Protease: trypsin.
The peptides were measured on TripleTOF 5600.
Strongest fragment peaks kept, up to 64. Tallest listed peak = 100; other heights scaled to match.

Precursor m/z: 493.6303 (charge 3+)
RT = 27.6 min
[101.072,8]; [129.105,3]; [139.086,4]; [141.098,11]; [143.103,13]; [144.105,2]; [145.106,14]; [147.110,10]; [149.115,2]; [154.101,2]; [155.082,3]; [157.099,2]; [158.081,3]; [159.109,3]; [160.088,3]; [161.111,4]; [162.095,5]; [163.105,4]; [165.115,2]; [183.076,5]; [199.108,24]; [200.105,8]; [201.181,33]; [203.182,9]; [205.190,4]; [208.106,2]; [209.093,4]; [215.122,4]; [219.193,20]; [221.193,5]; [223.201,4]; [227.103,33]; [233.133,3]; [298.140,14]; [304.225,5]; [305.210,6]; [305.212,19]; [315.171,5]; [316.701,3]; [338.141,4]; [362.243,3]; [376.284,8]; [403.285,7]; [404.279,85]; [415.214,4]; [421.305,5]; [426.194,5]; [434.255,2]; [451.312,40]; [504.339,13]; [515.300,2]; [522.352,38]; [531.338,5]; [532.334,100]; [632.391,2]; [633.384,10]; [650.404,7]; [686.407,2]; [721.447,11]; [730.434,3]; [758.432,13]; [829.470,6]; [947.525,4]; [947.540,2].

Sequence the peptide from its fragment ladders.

For the precursor at m/z 493.6303 in charge state 3+, the neutral mass is 1477.869 Da.

y ions: C-terminus first, starting mass water plus a proton (19.018):
y1 451.312: +432.294 = K(+304.21)
y2 522.352: +71.040 = A
y3 650.404: +128.052 = Q
y4 721.447: +71.043 = A
y6 947.540: +226.093 = tentatively E + P, order unknown
What is left from the last y ion to MH+: 531.34 = tentatively A + R, or L/I + N, or Q + V, after taking off the terminal +304.21, order unknown

b ladder, starting at 1.007 for a proton, read from the N-terminus:
b1 404.279: +403.272 = V with the terminal +304.21
b2 532.334: +128.055 = Q
b4 758.432: +226.098 = tentatively E + P, order unknown
b5 829.470: +71.038 = A
Beyond the last b ion, up to the whole peptide (MH+, less water): 631.40 = a gap, not read here

Combined: (itraq8)-VQ[226.098 Da]AQAK(itraq8). These steps give only the mass of each gap.

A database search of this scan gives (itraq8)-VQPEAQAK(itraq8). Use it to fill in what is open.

PE weighs 226.095, for the gap of 226.098.
Calculated mass 1477.871 Da; observed 1477.869 Da.

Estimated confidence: confident, 99%
Annotated peaks:
199.108 → internal PE-CO
209.093 → internal PE-H2O
227.103 → internal PE
298.140 → internal PEA
305.210 → whole tag
376.284 → a1
404.279 → b1
426.194 → internal QPEA
451.312 → y1
504.339 → a2
515.300 → b2-NH3
522.352 → y2
532.334 → b2
633.384 → y3-NH3
650.404 → y3
721.447 → y4
730.434 → a4
758.432 → b4
829.470 → b5
947.540 → y6